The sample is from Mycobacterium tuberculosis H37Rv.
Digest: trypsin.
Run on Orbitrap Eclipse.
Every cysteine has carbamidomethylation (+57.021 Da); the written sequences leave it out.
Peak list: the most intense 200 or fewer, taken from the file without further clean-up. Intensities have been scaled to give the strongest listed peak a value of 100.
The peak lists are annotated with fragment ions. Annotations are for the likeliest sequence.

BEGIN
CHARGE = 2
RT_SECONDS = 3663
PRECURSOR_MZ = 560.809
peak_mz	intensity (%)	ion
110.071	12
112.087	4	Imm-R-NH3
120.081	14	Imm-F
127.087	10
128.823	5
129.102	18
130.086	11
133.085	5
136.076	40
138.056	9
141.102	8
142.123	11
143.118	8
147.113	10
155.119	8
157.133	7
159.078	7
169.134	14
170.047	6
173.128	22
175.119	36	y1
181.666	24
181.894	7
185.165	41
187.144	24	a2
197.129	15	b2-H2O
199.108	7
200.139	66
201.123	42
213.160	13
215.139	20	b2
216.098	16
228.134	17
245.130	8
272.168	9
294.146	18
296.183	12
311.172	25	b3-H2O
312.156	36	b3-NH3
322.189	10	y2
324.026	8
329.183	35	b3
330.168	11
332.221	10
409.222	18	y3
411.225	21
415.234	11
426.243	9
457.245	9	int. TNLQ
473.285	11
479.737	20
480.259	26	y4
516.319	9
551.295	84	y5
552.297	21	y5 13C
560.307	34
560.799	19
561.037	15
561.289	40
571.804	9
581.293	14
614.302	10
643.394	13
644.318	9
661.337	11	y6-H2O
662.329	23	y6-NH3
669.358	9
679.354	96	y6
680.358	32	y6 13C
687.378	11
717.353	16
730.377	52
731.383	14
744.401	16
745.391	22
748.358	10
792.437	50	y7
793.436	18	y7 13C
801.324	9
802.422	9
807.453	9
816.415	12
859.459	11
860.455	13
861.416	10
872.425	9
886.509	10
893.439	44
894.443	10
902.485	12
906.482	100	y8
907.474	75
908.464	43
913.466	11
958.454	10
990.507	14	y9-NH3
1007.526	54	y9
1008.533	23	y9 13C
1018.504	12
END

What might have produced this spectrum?
ITNLQAASFR
P(correct): 0.99

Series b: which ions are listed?
b2 and b3.

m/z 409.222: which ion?
At m/z 409.222: y3, corresponding to the last 3 residues (SFR), charge 1+.

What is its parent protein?
Ribonuclease VapC11 (vapC11, P9WFA5), residues 125 to 134.

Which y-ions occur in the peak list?
y1, y2, y3, y4, y5, y6, y7, y8 and y9.